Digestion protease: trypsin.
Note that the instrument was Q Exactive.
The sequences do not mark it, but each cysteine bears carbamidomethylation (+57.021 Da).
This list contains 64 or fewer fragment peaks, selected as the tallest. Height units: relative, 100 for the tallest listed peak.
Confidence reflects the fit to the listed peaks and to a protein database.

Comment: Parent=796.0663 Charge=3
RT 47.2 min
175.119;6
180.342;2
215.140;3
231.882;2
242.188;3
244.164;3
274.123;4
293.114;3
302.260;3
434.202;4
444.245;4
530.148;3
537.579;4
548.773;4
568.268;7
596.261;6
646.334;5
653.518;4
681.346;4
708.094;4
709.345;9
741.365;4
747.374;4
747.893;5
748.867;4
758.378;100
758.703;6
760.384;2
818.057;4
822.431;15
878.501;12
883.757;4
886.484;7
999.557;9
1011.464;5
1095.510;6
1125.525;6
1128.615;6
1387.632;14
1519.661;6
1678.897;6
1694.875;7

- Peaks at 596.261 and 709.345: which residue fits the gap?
  A gap of 113.084 fits leucine or isoleucine (L/I), residue mass 113.084.

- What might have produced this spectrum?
  ICANHLISADYELKPNIGSDR (very strong)

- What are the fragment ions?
  175.119 y1 | 434.202 y4 | 758.378 y7 | 886.484 y8 | 999.557 y9 | 646.334 y11++ | 274.123 b2 | 596.261 b5 | 709.345 b6 | 822.431 b7 | 1387.632 b12 | 568.268 a5 | 681.346 a6 | 242.188 internal LK | 293.114 internal YE

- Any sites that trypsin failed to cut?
  No missed cleavages.

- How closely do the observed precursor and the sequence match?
  Calc. m/z 796.0655, error +1.0 ppm.

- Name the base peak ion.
  mz=758.378; ion=y7; description=the last 7 residues (PNIGSDR), charge 1+